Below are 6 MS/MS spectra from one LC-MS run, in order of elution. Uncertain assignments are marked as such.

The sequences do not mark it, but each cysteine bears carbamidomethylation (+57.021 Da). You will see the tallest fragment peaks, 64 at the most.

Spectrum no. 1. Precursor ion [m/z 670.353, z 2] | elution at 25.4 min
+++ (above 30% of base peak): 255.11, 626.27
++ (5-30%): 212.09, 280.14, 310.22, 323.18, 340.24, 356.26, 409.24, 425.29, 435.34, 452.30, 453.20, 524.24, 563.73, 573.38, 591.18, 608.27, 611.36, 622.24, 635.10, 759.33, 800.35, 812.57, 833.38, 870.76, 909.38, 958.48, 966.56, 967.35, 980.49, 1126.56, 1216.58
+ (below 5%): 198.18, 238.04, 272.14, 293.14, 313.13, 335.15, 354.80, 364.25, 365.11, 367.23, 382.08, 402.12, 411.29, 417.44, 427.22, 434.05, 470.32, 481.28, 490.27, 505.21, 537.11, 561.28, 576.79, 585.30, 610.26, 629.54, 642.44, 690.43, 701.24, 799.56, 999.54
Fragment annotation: 310.22 -> y2+, 364.25 -> b5-H2O+, 411.29 -> y3+, 425.29 -> a6+, 453.20 -> b6+, 490.27 -> y4-H2O+, 563.73 -> y11++, 622.24 -> y6+, 626.27 -> y13-H2O++, 635.10 -> y13++, 701.24 -> b8-NH3+, 759.33 -> y7+, 958.48 -> y9+, 1126.56 -> y11+
Candidate: AAAPAAQHGGPTYK (more likely than not, 75%); alternatively anything else (less likely, 25%)

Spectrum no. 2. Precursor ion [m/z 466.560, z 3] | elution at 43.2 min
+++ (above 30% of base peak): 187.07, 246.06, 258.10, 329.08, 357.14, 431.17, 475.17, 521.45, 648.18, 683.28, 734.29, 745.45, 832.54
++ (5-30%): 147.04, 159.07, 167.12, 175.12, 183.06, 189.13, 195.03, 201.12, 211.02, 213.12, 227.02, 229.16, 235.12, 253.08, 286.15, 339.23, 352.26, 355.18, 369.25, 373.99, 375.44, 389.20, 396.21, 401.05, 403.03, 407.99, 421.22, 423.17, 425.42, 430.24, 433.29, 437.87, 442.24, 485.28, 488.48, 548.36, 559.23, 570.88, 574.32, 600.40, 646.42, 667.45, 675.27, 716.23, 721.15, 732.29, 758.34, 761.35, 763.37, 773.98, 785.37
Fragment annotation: 175.12 -> y1+, 246.06 -> y2+, 258.10 -> b3+, 357.14 -> b4+, 442.24 -> a5+, 475.17 -> y4+, 521.45 -> y9++, 570.88 -> y10++, 574.32 -> y5+, 734.29 -> y6+
Candidate: AGEVIGHCVNDAR (highly likely, 90%)
Backbone bonds with an ion: 7 of 12

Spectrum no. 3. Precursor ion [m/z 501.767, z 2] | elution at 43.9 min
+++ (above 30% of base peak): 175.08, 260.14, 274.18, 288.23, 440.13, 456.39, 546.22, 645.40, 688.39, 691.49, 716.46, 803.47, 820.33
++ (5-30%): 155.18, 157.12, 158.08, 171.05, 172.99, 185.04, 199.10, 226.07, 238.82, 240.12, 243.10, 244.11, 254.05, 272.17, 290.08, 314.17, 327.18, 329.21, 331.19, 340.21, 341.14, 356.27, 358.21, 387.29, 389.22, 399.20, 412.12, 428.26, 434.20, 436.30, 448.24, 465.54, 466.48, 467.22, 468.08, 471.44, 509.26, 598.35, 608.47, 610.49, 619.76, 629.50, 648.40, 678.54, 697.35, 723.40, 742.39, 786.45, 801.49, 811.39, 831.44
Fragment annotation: 157.12 -> y1-H2O+, 175.08 -> y1+, 288.23 -> y2+, 340.21 -> b4-H2O+, 341.14 -> b4-NH3+, 358.21 -> b4+, 546.22 -> y4+, 645.40 -> y5+, 697.35 -> b7-H2O+, 716.46 -> y6+, 786.45 -> y7-NH3+, 803.47 -> y7+, 811.39 -> b8-NH3+
Candidate: QASAVEEIR (highly likely, 95%)
Backbone bonds with an ion: 6 of 8

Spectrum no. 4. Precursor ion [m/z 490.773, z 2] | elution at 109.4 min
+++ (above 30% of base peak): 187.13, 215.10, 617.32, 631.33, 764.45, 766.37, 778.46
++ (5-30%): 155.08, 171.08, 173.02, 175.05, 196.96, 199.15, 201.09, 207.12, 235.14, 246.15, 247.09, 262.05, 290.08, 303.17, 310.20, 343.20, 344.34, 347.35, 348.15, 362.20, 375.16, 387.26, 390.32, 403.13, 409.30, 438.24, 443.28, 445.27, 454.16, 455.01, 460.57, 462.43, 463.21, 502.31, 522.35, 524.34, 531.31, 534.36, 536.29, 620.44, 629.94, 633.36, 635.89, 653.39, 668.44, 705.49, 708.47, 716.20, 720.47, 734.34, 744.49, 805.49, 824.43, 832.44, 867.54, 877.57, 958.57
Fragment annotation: 187.13 -> a2+, 196.96 -> b2-H2O+, 215.10 -> b2+, 310.20 -> y2+ or b3-H2O+, 409.30 -> y3+, 524.34 -> y4+, 653.39 -> y5+, 766.37 -> y6+, 867.54 -> y7+
Candidate: LTLEDVYK (highly likely, 95%)
Backbone bonds with an ion: 5 of 7

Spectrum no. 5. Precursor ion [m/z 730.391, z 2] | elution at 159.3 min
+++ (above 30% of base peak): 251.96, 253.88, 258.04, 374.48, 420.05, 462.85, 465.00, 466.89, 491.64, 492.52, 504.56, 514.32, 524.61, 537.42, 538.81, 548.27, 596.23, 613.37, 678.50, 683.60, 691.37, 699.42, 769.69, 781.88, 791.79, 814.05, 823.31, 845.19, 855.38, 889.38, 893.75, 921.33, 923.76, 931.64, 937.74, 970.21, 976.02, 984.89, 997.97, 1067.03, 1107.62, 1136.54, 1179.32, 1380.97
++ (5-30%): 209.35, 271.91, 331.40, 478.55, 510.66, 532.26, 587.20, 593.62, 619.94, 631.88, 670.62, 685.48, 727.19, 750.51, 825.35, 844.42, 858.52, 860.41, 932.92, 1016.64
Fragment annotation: no assignments
Candidate: no peptide assigned

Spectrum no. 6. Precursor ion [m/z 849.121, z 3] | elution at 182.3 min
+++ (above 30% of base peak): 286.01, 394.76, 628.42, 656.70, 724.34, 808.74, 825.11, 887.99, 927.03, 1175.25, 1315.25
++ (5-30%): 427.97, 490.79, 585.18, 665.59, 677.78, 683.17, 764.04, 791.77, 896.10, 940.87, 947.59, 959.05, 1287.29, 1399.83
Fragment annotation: no assignments
Candidate: unknown

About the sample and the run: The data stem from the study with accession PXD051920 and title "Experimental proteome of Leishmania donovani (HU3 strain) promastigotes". In terms of species, the sample is from Leishmania donovani. Sample details: strain: HU3; material: promastigote cells; time: mid-logarithmic growth phase; medium: RPMI with 10% fetal bovine serum and hemin. Cleaved with trypsin. Measurements were performed with LTQ Orbitrap Velos as the instrument. Expect fragment mass errors of up to 0.5 m/z.